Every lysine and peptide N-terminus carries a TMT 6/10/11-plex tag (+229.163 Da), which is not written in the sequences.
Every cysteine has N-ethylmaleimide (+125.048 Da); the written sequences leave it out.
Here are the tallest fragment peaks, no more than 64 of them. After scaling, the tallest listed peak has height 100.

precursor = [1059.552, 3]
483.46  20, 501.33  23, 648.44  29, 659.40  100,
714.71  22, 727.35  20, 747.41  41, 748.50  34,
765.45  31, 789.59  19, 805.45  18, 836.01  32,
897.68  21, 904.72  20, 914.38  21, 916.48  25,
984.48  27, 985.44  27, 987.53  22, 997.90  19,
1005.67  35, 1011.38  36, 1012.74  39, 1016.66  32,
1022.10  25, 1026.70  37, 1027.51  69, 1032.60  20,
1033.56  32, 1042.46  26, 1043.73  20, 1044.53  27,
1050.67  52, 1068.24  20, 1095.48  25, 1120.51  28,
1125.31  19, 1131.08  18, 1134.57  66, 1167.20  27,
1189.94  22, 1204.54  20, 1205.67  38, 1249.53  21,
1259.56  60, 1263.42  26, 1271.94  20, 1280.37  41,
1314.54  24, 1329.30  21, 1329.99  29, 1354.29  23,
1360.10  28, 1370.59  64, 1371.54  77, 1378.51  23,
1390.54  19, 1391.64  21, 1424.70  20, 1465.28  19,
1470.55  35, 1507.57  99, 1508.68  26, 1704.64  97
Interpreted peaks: [(659.40, "y4"), (1507.57, "b11"), (1134.57, "y8"), (1259.56, "b20^2"), (747.41, "b5-H2O"), (765.45, "b5"), (1120.51, "b8"), (1508.68, "b11 iso1"), (1263.42, "y20^2"), (916.48, "y6"), (1095.48, "b17^2"), (1022.10, "b16^2"), (1378.51, "b10"), (987.53, "y7"), (1249.53, "b9"), (1131.08, "b18^2")]
Possible peptides:
- STFSLPEEEEEPEPLVFAEQPSVK | probable, 90%
Modifications: only the fixed ones
Matched intensity: 30%
Backbone bonds with an ion: 10 of 23
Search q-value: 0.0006
Protein match: E3 ubiquitin-protein ligase TRAF7 (Traf7, Q922B6)
Position in protein: 29-52
Organism: Mus musculus
Precursor neutral mass: 3175.634 Da

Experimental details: This one is from Mus musculus. The proteins were cleaved with trypsin. The instrument in this experiment was LTQ Orbitrap Velos; ions were fragmented by CID. Fragments were measured at unit resolution, so match them within 0.5 m/z.